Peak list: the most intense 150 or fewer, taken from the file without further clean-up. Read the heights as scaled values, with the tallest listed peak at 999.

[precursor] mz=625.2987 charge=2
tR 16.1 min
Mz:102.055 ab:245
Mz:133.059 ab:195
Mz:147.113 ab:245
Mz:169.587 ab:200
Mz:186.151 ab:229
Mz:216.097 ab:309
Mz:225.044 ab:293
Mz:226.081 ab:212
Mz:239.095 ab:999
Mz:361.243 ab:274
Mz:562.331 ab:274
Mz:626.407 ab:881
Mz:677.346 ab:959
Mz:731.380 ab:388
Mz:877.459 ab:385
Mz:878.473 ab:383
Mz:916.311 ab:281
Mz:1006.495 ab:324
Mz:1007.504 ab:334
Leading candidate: NEESIDSNLTK
How sure: confident
Modifications: none
Formula: C50H84N14O23
Backbone bonds with an ion: 5 of 10
Neutral mass: 1248.583 Da
Fragment assignments:
  147.113 y1
  361.243 y3
  677.346 y6
  877.459 y8
  1006.495 y9
  226.081 b2-H2O
  216.097 a2
  102.055 imm E
  1007.504 y9+i

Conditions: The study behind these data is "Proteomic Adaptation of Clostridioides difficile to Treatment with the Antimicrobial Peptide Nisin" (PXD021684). Sample species: Clostridioides difficile 630. Peptides were produced with trypsin as the protease. MS/MS fragmentation: HCD.